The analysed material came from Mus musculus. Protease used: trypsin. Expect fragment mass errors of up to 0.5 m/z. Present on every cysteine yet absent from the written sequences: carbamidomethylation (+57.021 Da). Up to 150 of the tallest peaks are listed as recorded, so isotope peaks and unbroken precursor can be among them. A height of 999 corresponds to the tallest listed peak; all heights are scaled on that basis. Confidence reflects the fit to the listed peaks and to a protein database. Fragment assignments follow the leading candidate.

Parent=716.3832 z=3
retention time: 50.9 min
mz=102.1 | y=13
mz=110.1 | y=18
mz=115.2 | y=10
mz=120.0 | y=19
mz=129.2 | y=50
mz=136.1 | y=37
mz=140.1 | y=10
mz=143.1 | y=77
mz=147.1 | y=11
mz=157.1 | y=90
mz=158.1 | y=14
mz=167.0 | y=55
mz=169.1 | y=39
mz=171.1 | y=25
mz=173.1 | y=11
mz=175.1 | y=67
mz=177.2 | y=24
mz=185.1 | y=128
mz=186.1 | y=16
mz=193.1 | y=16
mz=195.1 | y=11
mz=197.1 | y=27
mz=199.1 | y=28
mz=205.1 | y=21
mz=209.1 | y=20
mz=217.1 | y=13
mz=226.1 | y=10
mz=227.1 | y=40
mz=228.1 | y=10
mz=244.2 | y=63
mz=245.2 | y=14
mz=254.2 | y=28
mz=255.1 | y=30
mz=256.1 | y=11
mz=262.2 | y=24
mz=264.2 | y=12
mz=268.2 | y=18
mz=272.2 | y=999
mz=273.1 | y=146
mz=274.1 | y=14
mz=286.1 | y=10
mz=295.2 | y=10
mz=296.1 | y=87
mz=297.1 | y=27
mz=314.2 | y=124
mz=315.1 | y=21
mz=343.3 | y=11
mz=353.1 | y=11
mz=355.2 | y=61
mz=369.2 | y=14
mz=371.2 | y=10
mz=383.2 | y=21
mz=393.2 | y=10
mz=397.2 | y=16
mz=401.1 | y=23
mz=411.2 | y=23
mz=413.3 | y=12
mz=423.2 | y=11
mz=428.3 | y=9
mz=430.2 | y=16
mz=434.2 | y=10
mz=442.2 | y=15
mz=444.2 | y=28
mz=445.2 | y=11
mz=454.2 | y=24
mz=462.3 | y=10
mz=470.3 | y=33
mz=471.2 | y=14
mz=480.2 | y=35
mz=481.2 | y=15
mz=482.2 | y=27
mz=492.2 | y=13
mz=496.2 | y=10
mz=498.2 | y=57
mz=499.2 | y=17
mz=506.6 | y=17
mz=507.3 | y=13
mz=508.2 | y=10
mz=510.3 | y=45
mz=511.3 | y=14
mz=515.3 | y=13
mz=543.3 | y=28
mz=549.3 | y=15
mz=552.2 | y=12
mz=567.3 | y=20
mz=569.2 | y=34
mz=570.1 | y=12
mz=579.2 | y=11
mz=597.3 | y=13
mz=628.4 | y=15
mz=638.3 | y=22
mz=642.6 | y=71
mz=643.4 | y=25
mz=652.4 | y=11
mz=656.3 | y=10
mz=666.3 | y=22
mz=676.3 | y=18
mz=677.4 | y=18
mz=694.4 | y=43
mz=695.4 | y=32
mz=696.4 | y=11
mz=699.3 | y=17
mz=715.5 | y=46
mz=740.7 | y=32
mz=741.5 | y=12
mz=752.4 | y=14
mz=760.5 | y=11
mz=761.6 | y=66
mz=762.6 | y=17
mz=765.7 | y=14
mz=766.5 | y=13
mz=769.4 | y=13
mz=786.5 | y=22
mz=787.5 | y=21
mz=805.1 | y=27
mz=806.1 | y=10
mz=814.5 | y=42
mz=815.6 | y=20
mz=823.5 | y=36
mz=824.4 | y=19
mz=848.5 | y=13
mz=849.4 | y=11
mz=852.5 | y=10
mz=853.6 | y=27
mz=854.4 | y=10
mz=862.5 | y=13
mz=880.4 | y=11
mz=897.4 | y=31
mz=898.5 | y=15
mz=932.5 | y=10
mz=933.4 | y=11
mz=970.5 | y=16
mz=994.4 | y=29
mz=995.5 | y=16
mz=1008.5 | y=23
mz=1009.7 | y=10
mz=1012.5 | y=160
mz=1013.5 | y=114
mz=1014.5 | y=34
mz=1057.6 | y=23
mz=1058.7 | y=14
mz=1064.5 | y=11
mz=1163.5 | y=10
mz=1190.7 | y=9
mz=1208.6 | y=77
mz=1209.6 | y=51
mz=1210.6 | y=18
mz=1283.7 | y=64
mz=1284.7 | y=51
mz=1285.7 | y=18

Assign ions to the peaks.
175.1 [y1] | 272.2 [y2] | 814.5 [y7] | 1057.6 [y10] | 1283.7 [y12] | 642.6 [y12^2] | 740.7 [y14^2] | 805.1 [y15^2] | 171.1 [b2] | 355.2 [b4] | 157.1 [y1-H2O] | 254.2 [y2-H2O] | 255.1 [y2-NH3] | 185.1 [y3-H2O^2] | 143.1 [a2] | 815.6 [y7 13C] | 1058.7 [y10 13C] | 1284.7 [y12 13C]

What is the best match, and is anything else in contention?
AVPSPSEPVPESGVVSIKDPR - 0.99

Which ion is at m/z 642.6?
The ion y12^2 accounts for m/z 642.6: the last 12 residues (PESGVVSIKDPR), charge 2+.

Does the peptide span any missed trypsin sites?
1 altogether: after K18.

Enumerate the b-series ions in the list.
b2 and b4.

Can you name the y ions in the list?
y1, y2, y7, y10, y12, y14 and y15.